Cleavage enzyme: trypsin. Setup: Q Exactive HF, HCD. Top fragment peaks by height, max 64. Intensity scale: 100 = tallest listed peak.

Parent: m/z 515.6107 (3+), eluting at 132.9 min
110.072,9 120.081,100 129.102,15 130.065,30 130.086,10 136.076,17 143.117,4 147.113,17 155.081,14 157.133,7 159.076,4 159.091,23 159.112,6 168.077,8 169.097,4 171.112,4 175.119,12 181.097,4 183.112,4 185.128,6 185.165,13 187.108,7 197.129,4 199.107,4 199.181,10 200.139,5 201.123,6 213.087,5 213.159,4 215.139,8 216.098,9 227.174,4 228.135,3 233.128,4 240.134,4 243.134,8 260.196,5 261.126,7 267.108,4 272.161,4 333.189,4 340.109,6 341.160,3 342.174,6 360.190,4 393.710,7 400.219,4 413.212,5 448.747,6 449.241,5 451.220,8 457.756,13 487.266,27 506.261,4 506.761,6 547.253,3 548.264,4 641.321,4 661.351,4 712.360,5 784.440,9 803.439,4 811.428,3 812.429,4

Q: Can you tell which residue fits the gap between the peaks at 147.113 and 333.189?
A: Observed difference: 186.076. Matching residue: tryptophan (W). Residue mass: 186.079.

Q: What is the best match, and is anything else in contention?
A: TNLAM[Oxidation]LTPTVPGWK
Assignment confidence: confident, 99%

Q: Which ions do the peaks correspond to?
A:
m/z 129.102: y1-H2O+
m/z 130.086: y1-NH3+
m/z 147.113: y1+
m/z 159.091: imm W
m/z 216.098: b2+
m/z 333.189: y2+
m/z 400.219: b4+
m/z 487.266: y4+
m/z 547.253: b5+
m/z 784.440: y7+

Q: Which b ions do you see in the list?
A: b2, b4 and b5.

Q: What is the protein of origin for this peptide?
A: Phosphoenolpyruvate carboxykinase [GTP] (pck-1, O44906, Caenorhabditis elegans), residues 309 to 322.

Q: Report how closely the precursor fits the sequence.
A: With a calculated m/z of 515.6096, the error comes to +2.2 ppm.